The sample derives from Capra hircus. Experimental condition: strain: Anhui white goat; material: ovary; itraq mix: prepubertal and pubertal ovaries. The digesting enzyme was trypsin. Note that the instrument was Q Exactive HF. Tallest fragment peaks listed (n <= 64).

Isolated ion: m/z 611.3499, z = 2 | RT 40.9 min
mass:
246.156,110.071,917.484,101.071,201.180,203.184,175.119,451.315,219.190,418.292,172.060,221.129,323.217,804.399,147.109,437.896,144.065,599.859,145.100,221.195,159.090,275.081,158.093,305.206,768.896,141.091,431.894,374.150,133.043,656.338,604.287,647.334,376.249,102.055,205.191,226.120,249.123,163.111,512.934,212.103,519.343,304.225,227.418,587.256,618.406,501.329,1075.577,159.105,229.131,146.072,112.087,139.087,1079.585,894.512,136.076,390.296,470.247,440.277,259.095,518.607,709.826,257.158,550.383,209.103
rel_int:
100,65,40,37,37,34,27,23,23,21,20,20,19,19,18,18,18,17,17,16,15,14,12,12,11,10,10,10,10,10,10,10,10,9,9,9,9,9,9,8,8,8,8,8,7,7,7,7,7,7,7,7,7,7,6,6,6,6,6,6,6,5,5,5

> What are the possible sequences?
(itraq8)-LTVWGDAR, probability 95%

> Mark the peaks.
175.12 (y1), 246.16 (y2), 604.29 (y5), 804.40 (y7), 418.29 (b1), 519.34 (b2), 618.41 (b3), 158.09 (y1-NH3), 229.13 (y2-NH3), 587.26 (y5-NH3), 501.33 (b2-H2O), 390.30 (a1), 112.09 (imm. R-NH3), 159.09 (imm. W)

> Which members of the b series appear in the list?
b1, b2 and b3.